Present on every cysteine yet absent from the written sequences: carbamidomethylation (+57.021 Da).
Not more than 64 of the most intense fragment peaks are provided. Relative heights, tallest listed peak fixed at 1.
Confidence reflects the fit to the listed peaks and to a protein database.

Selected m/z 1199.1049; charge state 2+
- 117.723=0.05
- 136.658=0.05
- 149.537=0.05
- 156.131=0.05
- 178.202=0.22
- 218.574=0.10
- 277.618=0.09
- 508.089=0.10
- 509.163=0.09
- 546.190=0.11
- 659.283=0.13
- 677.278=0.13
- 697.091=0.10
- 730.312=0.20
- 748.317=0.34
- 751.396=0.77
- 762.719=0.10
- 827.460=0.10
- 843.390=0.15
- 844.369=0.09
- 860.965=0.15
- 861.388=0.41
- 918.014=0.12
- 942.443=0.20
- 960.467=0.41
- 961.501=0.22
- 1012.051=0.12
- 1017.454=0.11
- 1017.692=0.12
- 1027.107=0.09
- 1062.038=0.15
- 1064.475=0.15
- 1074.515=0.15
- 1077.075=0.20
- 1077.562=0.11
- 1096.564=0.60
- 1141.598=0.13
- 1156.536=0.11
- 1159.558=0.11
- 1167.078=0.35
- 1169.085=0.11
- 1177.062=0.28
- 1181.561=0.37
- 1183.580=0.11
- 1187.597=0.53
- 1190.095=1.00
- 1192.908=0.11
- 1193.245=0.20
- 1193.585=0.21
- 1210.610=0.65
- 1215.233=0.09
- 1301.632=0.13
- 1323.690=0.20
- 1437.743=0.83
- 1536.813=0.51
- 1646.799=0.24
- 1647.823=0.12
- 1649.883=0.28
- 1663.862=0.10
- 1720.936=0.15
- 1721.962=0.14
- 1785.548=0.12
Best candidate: DEMTSLALVNINPFTPESYKK, 99%
Modified residues: none | Theoretical neutral mass: 2396.1934 Da | Precursor mass error: +0.8 ppm | Bond coverage: 10 of 20 | Observed mass: 2396.195 Da
Explained peaks: 546.190: b5-H2O; 677.278: b6; 730.312: b7-H2O; 748.317: b7; 751.396: y6; 843.390: b8-H2O; 860.965: y15²⁺; 960.467: b9; 1074.515: b10; 1077.075: y19²⁺; 1096.564: y9; 1141.598: y20²⁺; 1187.597: b11; 1190.095: precursor-H2O²⁺; 1193.585: y10-NH3; 1210.610: y10; 1301.632: b12; 1323.690: y11; 1437.743: y12; 1536.813: y13; 1646.799: b15; 1649.883: y14; 1720.936: y15

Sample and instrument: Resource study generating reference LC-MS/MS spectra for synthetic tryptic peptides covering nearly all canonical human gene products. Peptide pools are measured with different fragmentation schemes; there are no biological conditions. The sample: run type: standard. Fragmentation mode: HCD. Origin: chemical peptide synthesis.